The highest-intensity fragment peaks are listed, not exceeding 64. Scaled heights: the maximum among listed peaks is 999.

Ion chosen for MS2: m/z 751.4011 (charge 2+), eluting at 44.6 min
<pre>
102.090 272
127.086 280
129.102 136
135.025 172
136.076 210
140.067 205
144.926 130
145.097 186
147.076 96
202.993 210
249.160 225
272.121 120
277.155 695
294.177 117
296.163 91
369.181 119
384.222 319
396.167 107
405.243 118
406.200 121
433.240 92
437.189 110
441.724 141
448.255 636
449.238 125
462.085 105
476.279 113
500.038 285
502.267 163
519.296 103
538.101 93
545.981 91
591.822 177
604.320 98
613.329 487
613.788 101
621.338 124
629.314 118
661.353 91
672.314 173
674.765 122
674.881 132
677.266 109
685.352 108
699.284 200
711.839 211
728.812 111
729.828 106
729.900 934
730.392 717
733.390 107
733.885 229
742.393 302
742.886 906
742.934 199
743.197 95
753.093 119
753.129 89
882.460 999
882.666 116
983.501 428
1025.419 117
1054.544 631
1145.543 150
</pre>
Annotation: y8 882.460, precursor-NH3++ 742.886, b2 277.155, b3 448.255, y10 1054.544, y11++ 613.329, y9 983.501, precursor-H2O++ 742.393, a2 249.160, imm Y 136.076, y6 672.314, b4-NH3 502.267, b4 519.296, y11-H2O++ 604.320, y12-NH3++ 661.353
Interpretation: YIK(carb)ATPIAHTMGR
Match confidence: about even
Alternative assignments: n/a

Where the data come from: In terms of species, the sample is from Haloferax mediterranei ATCC 33500. Recorded for this sample: strain: R-4 (ATCC 33500); material: membrane fraction (detergent micelles); genotype: wild type; treatment: anaerobic with 50 mM nitrate (denitrifying); time: 6 days anaerobic incubation; medium: 20% salt water with 0.5% yeast extract; extract: Triton X-100 solubilised membrane proteins; method: reversed-phase peptide LC, positive ESI QTOF, Auto MS/MS. Enzyme: trypsin. Peptide fragmentation: CID.